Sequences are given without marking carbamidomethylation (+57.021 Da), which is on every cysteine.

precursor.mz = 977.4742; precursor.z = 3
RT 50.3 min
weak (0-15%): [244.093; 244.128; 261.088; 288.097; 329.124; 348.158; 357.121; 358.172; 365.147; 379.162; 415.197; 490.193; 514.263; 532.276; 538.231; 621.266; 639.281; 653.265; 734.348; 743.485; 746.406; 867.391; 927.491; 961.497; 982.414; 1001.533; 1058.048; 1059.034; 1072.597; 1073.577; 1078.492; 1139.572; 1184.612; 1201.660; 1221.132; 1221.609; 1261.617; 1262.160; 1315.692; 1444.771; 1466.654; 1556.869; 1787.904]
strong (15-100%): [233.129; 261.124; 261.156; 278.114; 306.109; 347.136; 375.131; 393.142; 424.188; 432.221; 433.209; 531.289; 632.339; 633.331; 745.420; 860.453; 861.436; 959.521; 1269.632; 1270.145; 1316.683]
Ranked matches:
- [+27.9949]-NYSPYYNTIDDLKDQIVDLTVGNNK (0.55)
- NYS[+27.9949]PYYNTIDDLKDQIVDLTVGNNK (0.30)
Protein: Keratin, type I cytoskeletal 9 (KRT9, P35527)
Species: Homo sapiens
Neutral mass: 2929.401 Da
Annotated peaks (top candidate):
233.13	internal PY-CO
244.09	internal DQ
244.13	y2-NH3
261.12	internal PY
261.16	y2
278.11	a2
288.10	b2-H2O
306.11	b2
348.16	internal YSP
358.17	y3-NH3
365.15	a3
375.13	b3-H2O
379.16	internal YNT
393.14	b3
415.20	y4-NH3
424.19	internal PYY
432.22	y4
490.19	b4
514.26	y5-NH3
531.29	y5
538.23	internal PYYN
632.34	y6
639.28	internal PYYNT
653.27	b5
745.42	y7
860.45	y8
959.52	y9
1058.05	y19++
1072.60	y10
1139.57	y20++
1221.13	y21++
1269.63	y22++
1270.15	y22++ M+1
1315.69	y12
1556.87	y14

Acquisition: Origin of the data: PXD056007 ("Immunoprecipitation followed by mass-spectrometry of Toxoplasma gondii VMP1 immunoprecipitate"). Sample source (organism): Toxoplasma gondii RH. Sample conditions: strain: RH TIR1; material: tachyzoites grown in human foreskin fibroblasts; genotype: parental (RHTIR1); treatment: no auxin (IAA); time: 48 h post-infection; extract: anti-HA immunoprecipitate. Peptides were produced with trypsin as the protease. Fragmentation: HCD; instrument: Q Exactive HF.